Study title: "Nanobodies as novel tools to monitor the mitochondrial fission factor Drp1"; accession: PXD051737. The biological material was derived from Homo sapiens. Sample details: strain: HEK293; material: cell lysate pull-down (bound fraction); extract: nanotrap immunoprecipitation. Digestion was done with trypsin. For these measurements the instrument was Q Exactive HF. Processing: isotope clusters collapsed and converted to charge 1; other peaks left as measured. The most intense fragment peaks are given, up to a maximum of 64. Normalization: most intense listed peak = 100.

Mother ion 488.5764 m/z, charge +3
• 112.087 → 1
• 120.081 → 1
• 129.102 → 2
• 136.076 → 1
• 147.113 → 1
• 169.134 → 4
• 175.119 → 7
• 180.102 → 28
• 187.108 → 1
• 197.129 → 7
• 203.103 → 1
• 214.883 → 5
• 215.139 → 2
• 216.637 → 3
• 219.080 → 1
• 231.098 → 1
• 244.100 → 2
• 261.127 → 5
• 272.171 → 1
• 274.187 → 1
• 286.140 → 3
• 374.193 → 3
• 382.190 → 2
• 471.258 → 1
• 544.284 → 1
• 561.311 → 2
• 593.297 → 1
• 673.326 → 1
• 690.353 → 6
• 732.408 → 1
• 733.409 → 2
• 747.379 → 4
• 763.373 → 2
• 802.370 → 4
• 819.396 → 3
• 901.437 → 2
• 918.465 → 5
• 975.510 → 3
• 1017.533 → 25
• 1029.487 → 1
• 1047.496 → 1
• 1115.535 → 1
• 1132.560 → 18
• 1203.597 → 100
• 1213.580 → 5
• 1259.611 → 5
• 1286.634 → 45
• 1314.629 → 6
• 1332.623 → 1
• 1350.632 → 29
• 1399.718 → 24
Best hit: LM(+15.99)ADVVEEETRR [confident]
Modified residues: oxidation on M2
Monoisotopic mass: 1462.7086 Da
Intensity explained: 71%
Cleavages seen: 10 of 11
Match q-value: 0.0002
Protein: mRNA-decapping enzyme 1A (DCP1A, Q9NPI6)
Position in protein: 121-132
Species: Homo sapiens
Neutral mass: 1462.707 Da
Order not shown by the fragments: T10-R11
Labelled peaks:
• 112.087 → 1 <R-NH3 immonium>
• 120.081 → 1 <unknown>
• 129.102 → 2 <unknown>
• 136.076 → 1 <unknown>
• 147.113 → 1 <unknown>
• 169.134 → 4 <unknown>
• 175.119 → 7 <y(1)>
• 180.102 → 28 <unknown>
• 187.108 → 1 <unknown>
• 197.129 → 7 <b(2)-CH4SO>
• 203.103 → 1 <internal ET-CO>
• 214.883 → 5 <unknown>
• 215.139 → 2 <unknown>
• 216.637 → 3 <y(3)^2>
• 219.080 → 1 <internal M(+15.99)A>
• 231.098 → 1 <internal ET>
• 244.100 → 2 <unknown>
• 261.127 → 5 <b(2)>
• 272.171 → 1 <unknown>
• 274.187 → 1 <unknown>
• 286.140 → 3 <internal ADV>
• 374.193 → 3 <unknown>
• 382.190 → 2 <unknown>
• 471.258 → 1 <unknown>
• 544.284 → 1 <y(4)-NH3>
• 561.311 → 2 <y(4)>
• 593.297 → 1 <y(10)-H2O^2>
• 673.326 → 1 <y(5)-NH3>
• 690.353 → 6 <y(5)>
• 732.408 → 1 <unknown>
• 733.409 → 2 <unknown>
• 747.379 → 4 <unknown>
• 763.373 → 2 <unknown>
• 802.370 → 4 <y(6)-NH3>
• 819.396 → 3 <y(6)>
• 901.437 → 2 <y(7)-NH3>
• 918.465 → 5 <y(7)>
• 975.510 → 3 <unknown>
• 1017.533 → 25 <y(8)>
• 1029.487 → 1 <unknown>
• 1047.496 → 1 <unknown>
• 1115.535 → 1 <y(9)-NH3>
• 1132.560 → 18 <y(9)>
• 1203.597 → 100 <y(10)>
• 1213.580 → 5 <unknown>
• 1259.611 → 5 <unknown>
• 1286.634 → 45 <y(11)-CH4SO>
• 1314.629 → 6 <unknown>
• 1332.623 → 1 <y(11)-H2O>
• 1350.632 → 29 <y(11)>
• 1399.718 → 24 <unknown>